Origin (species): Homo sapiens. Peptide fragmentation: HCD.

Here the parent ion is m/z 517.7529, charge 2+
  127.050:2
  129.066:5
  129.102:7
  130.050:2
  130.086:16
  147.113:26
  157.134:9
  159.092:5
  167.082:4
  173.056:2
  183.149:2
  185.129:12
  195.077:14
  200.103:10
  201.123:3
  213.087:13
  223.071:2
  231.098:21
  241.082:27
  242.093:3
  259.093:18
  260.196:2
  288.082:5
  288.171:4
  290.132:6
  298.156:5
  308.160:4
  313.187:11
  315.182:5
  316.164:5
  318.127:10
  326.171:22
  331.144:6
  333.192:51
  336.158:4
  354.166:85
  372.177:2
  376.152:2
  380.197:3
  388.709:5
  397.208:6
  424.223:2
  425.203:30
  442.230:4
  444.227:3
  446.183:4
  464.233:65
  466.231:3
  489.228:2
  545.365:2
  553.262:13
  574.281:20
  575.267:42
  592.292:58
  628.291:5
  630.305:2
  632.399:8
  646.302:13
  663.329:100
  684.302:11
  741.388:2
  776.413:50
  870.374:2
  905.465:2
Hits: {"EELAQMWK": "99%"}
Theoretical neutral mass: 1033.4903 Da; Matched intensity: 85%; Precursor neutral mass: 1033.491 Da
Annotated peaks: y1-H2O 129.102, y1-NH3 130.086, y1 147.113, int. LA-CO 157.134, Imm-W 159.092, int. LA 185.129, int. AQ 200.103, a2 231.098, b2-H2O 241.082, b2 259.093, int. MW-CO 290.132, int. LAQ 313.187, y2-H2O 315.182, y2-NH3 316.164, int. MW 318.127, int. AQM 331.144, y2 333.192, b3-H2O 354.166, b3 372.177, y6-NH3 2+ 380.197, y6 2+ 388.709, b4-H2O 425.203, int. ELAQ 442.230, y7-H2O 2+ 444.227, int. QMW 446.183, y3 464.233, b5-H2O 553.262, y4-H2O 574.281, y4-NH3 575.267, y4 592.292, y5-NH3 646.302, y5 663.329, b6-H2O 684.302, y6 776.413, b7-H2O 870.374